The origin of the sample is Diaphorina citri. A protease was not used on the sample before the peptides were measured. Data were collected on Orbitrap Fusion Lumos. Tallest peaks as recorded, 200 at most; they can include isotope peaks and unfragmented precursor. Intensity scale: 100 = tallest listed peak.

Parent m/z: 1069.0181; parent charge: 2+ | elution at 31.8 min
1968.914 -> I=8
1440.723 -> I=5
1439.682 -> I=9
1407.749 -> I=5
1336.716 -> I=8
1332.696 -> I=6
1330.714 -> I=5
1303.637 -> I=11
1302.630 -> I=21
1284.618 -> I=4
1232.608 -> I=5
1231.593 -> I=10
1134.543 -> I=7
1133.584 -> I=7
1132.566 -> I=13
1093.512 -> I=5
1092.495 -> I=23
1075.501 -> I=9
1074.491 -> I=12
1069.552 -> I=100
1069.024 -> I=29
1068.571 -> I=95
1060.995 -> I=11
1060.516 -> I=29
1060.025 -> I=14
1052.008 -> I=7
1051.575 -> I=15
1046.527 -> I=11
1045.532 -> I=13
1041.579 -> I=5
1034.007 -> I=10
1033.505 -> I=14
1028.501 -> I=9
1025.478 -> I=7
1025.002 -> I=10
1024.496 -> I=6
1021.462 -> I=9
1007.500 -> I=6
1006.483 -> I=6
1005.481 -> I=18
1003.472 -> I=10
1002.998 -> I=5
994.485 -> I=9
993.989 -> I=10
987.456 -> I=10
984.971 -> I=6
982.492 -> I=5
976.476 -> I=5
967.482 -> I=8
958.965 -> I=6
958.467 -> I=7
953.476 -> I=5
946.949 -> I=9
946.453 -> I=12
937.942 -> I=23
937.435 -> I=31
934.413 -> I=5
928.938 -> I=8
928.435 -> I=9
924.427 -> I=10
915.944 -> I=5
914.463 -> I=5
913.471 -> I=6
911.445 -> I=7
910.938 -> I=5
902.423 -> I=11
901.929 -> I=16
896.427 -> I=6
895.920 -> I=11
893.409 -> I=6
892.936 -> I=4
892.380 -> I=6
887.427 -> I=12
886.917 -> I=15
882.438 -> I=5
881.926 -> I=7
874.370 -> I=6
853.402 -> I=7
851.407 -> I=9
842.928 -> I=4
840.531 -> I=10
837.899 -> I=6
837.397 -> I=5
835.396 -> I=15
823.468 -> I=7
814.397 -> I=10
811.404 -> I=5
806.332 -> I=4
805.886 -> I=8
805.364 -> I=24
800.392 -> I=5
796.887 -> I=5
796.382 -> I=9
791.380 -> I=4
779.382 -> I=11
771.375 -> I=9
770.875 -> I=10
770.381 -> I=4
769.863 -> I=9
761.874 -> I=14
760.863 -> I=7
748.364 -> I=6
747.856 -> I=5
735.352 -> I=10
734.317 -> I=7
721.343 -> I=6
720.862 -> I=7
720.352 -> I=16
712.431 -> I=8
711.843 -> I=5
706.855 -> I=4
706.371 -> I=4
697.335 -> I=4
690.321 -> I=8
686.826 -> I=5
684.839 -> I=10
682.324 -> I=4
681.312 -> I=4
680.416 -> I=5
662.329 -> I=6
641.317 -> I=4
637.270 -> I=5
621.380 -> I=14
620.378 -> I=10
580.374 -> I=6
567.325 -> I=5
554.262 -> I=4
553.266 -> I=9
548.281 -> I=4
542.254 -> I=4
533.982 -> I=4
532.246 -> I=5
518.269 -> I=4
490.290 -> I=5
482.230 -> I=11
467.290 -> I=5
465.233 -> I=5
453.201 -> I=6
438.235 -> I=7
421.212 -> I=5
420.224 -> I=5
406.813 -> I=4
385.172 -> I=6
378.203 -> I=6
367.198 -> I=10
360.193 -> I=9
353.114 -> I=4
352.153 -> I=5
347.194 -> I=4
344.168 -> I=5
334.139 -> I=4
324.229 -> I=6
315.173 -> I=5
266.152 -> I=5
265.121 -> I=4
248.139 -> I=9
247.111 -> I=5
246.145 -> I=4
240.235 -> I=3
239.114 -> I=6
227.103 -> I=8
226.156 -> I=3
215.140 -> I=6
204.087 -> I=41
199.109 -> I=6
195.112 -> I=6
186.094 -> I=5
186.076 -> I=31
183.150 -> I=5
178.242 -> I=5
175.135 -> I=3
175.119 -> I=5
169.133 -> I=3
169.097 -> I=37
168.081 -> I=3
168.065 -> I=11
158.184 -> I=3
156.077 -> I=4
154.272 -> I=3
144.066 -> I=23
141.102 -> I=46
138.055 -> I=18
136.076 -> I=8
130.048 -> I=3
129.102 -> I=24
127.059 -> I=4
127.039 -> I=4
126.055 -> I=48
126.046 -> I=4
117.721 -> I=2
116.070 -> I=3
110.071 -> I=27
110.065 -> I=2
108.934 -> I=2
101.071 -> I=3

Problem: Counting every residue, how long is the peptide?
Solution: Peptide length = 20 residues.

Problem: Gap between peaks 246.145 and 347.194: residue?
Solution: The spacing of 101.049 matches threonine (T), whose residue mass is 101.048.

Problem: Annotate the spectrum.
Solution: 246.145 = y2, 347.194 = y3, 835.396 = y7, 1045.532 = y9, 1132.566 = y10, 1332.696 = y12, 1968.914 = y18, 984.971 = y18^2+, 1033.505 = y19^2+, 169.097 = b2, 266.152 = b3, 367.198 = b4, 438.235 = b5, 553.266 = b6, 690.321 = b7, 892.380 = b9, 1092.495 = b11, 1302.630 = b13, 1439.682 = b14, 720.352 = b14^2+, 770.875 = b15^2+, 814.397 = b16^2+, 895.920 = b17^2+, 946.453 = b18^2+, 1002.998 = b19^2+, 681.312 = y6-17, 1028.501 = y9-17, 1024.496 = y19-18^2+, 248.139 = b3-18, 420.224 = b5-18, 874.370 = b9-18, 987.456 = b10-18, 1074.491 = b11-18, 1284.618 = b13-18, 761.874 = b15-18^2+, 886.917 = b17-18^2+, 937.435 = b18-18^2+, 993.989 = b19-18^2+, 141.102 = a2, 662.329 = a7, 1060.516 = precursor-17^2+, 195.112 = int PP, 199.109 = int PT, 215.140 = int TL, 239.114 = int HT, 265.121 = int YT, 334.139 = int TSY-18, 352.153 = int TSY, 360.193 = int YTL-18, 378.203 = int YTL, 385.172 = int PTAD, 453.201 = int TSYT, 465.233 = int SYTL, 110.071 = immonium H, 136.076 = immonium Y, 771.375 = b15^2+ isotope, 896.427 = b17^2+ isotope, 937.942 = b18-18^2+ isotope, 946.949 = b18^2+ isotope, 994.485 = b19-18^2+ isotope, 1025.002 = y19-18^2+ isotope, 1034.007 = y19^2+ isotope, 1046.527 = y9 isotope, 1075.501 = b11-18 isotope, 1303.637 = b13 isotope

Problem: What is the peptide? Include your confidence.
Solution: APPTADHDSISPLHTSYTLN
Confidence in the match: 0.99
Close rivals: nothing close

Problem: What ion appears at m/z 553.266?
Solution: The annotation at m/z 553.266 is b6, which stands for the first 6 residues (APPTAD), charge 1+.

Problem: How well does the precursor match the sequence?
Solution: The mass error is +4.3 ppm, as the calculated m/z is 1069.0135.

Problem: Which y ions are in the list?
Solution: y2, y3, y7, y9, y10, y12, y18 and y19.